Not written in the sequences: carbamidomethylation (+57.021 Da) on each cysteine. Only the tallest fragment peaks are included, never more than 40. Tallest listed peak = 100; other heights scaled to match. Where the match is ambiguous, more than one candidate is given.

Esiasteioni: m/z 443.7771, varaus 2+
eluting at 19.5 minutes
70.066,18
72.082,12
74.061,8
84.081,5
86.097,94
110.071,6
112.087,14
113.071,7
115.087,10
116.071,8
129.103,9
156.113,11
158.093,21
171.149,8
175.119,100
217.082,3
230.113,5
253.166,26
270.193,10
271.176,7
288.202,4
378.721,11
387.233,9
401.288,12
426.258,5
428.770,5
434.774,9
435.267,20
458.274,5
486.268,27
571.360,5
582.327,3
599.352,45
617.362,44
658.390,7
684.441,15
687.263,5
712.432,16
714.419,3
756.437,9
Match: IRSELIR
Certainty: more likely than not
Next best: LRESLLR - less likely
The evidence is split between these peptides.
Peaks accounted for for the first candidate: 86.10 is imm. L/I, 112.09 is imm. R-NH3, 158.09 is y1-NH3, 175.12 is y1, 217.08 is int SE, 253.17 is b2-NH3, 270.19 is b2, 271.18 is y2-NH3, 288.20 is y2, 378.72 is y6-NH3++, 387.23 is y6++, 401.29 is y3, 434.77 is precursor-H2O++, 435.27 is precursor-NH3++, 458.27 is a4, 486.27 is b4, 571.36 is a5, 582.33 is b5-NH3, 599.35 is b5, 617.36 is y5, 684.44 is a6, 712.43 is b6, 756.44 is y6-NH3

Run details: Sampled organism(s): Frankia alni ACN14a. Conditions of this sample: strain: ACN14a. Proteins were digested with trypsin. Data were collected on Q Exactive.